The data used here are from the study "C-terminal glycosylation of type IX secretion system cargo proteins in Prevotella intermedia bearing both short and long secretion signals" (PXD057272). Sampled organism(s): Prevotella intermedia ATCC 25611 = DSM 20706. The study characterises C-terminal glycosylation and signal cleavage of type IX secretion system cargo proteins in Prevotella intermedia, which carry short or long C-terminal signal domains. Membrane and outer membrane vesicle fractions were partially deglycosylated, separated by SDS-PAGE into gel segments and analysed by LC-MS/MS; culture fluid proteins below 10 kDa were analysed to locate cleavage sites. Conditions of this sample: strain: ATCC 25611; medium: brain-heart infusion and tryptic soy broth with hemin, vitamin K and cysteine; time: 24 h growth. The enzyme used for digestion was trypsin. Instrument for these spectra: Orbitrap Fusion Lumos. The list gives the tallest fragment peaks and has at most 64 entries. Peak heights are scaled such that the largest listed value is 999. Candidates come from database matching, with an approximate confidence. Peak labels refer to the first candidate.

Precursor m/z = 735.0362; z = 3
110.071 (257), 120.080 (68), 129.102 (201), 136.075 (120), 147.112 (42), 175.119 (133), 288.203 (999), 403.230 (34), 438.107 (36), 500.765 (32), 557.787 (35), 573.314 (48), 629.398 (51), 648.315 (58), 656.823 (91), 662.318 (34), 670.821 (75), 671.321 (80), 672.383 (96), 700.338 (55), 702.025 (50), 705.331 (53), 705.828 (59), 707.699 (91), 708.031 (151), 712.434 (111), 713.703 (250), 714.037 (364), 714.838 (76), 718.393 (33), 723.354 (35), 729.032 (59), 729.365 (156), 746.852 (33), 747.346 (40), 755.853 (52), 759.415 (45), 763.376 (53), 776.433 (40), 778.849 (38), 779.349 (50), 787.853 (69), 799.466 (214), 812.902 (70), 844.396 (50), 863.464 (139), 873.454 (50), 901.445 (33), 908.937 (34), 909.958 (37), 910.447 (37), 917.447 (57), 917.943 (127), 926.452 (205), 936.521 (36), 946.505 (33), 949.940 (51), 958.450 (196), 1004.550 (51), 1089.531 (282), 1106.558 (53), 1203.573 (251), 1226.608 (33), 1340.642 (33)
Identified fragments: 288.203 -> y2; 714.037 -> precursor-CH4SO(3+) isotope; 1089.531 -> b11; 110.071 -> imm. H; 1203.573 -> b12; 713.703 -> precursor-CH4SO(3+); 799.466 -> y7-CH4SO; 958.450 -> b18(2+); 729.365 -> precursor-NH3(3+); 863.464 -> y7; 175.119 -> y1; 136.075 -> imm. Y; 712.434 -> y6-CH4SO; 672.383 -> b6; 656.823 -> y11-H2O(2+); 671.321 -> b13(2+) isotope; 670.821 -> b13(2+); 787.853 -> b15(2+); 705.828 -> b14-NH3(2+); 729.032 -> precursor-H2O(3+); 705.331 -> b14-H2O(2+); 949.940 -> b18-NH3(2+); 629.398 -> y5; 779.349 -> b15-H2O(2+) isotope; 844.396 -> b16(2+); 873.454 -> b9; 573.314 -> b5; 759.415 -> b7; 776.433 -> y6; 778.849 -> b15-H2O(2+); 936.521 -> y8-CH4SO; 557.787 -> y9(2+); 403.230 -> y3; 1340.642 -> b13; 500.765 -> y8(2+)
Rank 1: [+26.0157]-RGYGIVSGGTDNHSM[+15.9949]LLDLR (0.50)